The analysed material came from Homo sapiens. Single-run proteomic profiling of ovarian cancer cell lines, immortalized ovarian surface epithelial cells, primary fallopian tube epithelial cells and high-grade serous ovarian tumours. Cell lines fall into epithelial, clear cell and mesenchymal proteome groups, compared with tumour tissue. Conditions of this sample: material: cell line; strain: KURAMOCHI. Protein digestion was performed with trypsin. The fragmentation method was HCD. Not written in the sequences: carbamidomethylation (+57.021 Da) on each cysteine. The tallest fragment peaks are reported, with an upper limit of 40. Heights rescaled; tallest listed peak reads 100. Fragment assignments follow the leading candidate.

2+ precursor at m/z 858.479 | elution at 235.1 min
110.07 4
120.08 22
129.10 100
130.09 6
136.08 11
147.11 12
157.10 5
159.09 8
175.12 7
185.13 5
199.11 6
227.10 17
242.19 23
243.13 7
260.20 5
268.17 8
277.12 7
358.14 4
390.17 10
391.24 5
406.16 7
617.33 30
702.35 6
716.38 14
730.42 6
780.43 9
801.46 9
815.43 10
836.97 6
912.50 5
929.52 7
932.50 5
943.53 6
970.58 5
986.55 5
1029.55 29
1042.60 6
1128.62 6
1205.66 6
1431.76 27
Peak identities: y1 147.11, y2 260.20, y3 391.24, y5 617.33, y6 730.42, y7 801.46, y8 929.52, y9 1042.60, y10 1205.66, y12 1431.76, y12++ 716.38, y13++ 780.43, b1 157.10, y1-NH3 130.09, y2-H2O 242.19, b2-NH3 268.17, a1 129.10, int. AL 185.13, int. PE-CO 199.11, int. PE 227.10, int. PEM 358.14, int. PEY 390.17, int. PEYLQA 702.35, immonium Y 136.08
Leading candidate: [+43.0058]-LKPEYLQALPEMLK
Match confidence: almost certain
Modifications: carbamylation on the N-terminus; Chemical formula: C79H130N18O22S; Theoretical neutral mass: 1714.9328 Da; Protein match: Glutathione S-transferase Mu 2 (GSTM2, P28161); Position in protein: 123-136